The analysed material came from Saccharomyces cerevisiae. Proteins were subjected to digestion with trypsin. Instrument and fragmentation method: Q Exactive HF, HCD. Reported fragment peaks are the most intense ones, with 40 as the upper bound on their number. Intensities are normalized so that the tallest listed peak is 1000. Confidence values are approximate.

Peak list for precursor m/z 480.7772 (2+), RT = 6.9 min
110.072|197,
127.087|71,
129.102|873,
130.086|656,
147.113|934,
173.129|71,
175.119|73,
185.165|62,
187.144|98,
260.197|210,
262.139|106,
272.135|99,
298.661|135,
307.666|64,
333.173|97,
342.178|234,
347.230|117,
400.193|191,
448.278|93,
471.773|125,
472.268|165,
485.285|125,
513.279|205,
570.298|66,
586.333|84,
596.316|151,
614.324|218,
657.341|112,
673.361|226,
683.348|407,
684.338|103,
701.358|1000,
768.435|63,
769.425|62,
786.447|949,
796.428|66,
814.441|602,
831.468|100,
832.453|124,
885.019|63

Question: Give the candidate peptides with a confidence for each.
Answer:
  RDQITSLK (confident, 99%)

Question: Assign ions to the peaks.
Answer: 147.113 is y1; 260.197 is y2; 347.230 is y3; 448.278 is y4; 272.135 is b2; 400.193 is b3; 513.279 is b4; 614.324 is b5; 307.666 is b5^2; 701.358 is b6; 814.441 is b7; 129.102 is y1-H2O; 130.086 is y1-NH3; 596.316 is b5-H2O; 298.661 is b5-H2O^2; 683.348 is b6-H2O; 684.338 is b6-NH3; 342.178 is b6-H2O^2; 796.428 is b7-H2O; 485.285 is a4; 586.333 is a5; 673.361 is a6; 786.447 is a7; 471.773 is parent-H2O^2; 472.268 is parent-NH3^2

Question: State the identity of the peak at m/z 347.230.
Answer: Ion y3 is the peak at m/z 347.230: the last 3 residues (SLK), charge 1+.

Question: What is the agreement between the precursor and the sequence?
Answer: The m/z calculates to 480.7773, so the error is -0.2 ppm.

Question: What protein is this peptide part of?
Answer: Import motor subunit, mitochondrial (SSC1, P0CS90), residues 589 to 596.